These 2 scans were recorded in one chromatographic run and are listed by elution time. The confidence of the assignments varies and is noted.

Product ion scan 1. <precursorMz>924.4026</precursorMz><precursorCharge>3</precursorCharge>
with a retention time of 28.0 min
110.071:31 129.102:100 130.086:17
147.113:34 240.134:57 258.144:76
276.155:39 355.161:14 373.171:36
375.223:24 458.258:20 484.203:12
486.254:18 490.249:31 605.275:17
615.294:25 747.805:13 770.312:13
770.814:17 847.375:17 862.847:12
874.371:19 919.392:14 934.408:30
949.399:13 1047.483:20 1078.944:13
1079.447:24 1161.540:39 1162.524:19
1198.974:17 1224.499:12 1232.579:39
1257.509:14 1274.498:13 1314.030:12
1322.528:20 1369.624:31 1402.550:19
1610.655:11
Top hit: KEDLESGDGNNN(+0.98)QHANLSNQDDVEK, low or KEDLESGDGN(+0.98)NNQHANLSNQDDVEK, very low or KEDLESGDGNN(+0.98)NQHANLSNQDDVEK, very low
Same sequence; the site is what is uncertain.
Neutral mass: 2770.186 Da
Explained peaks (first sequence): {"147.113": "y1", "276.155": "y2", "375.223": "y3", "490.249": "y4", "605.275": "y5", "847.375": "y7", "934.408": "y8", "1047.483": "y9", "1161.540": "y10", "1232.579": "y11", "1369.624": "y12", "949.399": "y17^2+", "1078.944": "y20^2+", "258.144": "b2", "373.171": "b3", "486.254": "b4", "615.294": "b5", "874.371": "b8", "1274.498": "b12", "1402.550": "b13", "770.312": "b14^2+", "1610.655": "b15", "862.847": "b16^2+", "919.392": "b17^2+", "1198.974": "b22^2+", "129.102": "y1-H2O", "130.086": "y1-NH3", "240.134": "b2-H2O", "355.161": "b3-H2O", "1257.509": "b12-NH3", "458.258": "a4", "110.071": "imm. H", "770.814": "b14^2+ isotope", "1079.447": "y20^2+ isotope"}

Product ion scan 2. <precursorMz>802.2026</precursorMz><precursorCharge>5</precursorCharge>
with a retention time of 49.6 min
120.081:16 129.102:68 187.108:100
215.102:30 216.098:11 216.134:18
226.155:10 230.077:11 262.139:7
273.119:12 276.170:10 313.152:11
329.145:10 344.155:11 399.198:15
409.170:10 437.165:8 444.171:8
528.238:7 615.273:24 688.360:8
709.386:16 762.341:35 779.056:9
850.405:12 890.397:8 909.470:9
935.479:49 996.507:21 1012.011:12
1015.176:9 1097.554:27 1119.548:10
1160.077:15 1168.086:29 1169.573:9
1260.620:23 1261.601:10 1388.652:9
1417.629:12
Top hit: DVNDTGSFKPPEVASKPSGAPIIGPKPTSQNQFSEHDK, high
Intensity explained: 68% | Neutral mass: 4005.977 Da
Explained peaks: {"262.139": "y2", "399.198": "y3", "528.238": "y4", "615.273": "y5", "762.341": "y6", "890.397": "y7", "1417.629": "y12", "850.405": "y15^2+", "1012.011": "y18^2+", "1119.548": "y21^2+", "1168.086": "y22^2+", "779.056": "y22^3+", "1015.176": "y29^3+", "215.102": "b2", "329.145": "b3", "444.171": "b4", "129.102": "y1-H2O", "187.108": "a2", "216.098": "int SQ", "216.134": "int SK", "226.155": "int KP", "230.077": "int ND", "276.170": "int FK", "313.152": "int PSGA", "120.081": "imm. F"}

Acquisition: organism=Homo sapiens. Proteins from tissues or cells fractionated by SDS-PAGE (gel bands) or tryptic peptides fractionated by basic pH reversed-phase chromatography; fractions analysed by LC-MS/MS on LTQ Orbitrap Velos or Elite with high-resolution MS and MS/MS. Digested with trypsin. Fragmentation mode: HCD.